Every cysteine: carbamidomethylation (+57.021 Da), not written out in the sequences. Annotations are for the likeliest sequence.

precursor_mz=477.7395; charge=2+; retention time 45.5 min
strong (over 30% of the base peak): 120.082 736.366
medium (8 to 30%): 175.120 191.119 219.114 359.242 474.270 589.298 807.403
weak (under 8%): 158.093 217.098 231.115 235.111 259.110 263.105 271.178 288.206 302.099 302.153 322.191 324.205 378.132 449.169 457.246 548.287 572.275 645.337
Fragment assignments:
m/z 175.12: y(1) +R
m/z 288.21: y(2) +L
m/z 359.24: y(3) +A
m/z 474.27: y(4) +D
m/z 589.30: y(5) +D
m/z 736.37: y(6) +F
m/z 807.40: y(7) +A
m/z 219.11: b(2) +FA
m/z 158.09: y(1)-NH3
m/z 271.18: y(2)-NH3
m/z 457.25: y(4)-NH3
m/z 572.28: y(5)-NH3
m/z 191.12: a(2)
m/z 235.11: FD-CO internal
m/z 263.11: FD internal
m/z 302.10: DDA internal
m/z 378.13: FDD internal
m/z 449.17: AFDD internal
m/z 120.08: Imm-F
Call: FAFDDALR
P(correct): 0.99
Mods: none
Chemical formula: C44H63N11O13
Calculated monoisotopic mass: 953.4607 Da
Error: +3.9 ppm
Matched intensity: 95%
Source protein: TBC1 domain family member 25 (TBC1D25, Q3MII6)
Protein's organism: Homo sapiens
Observed mass: 953.464 Da
Residues whose order the peaks leave open: none

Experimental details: Origin (species): Homo sapiens. Fragmentation type: HCD.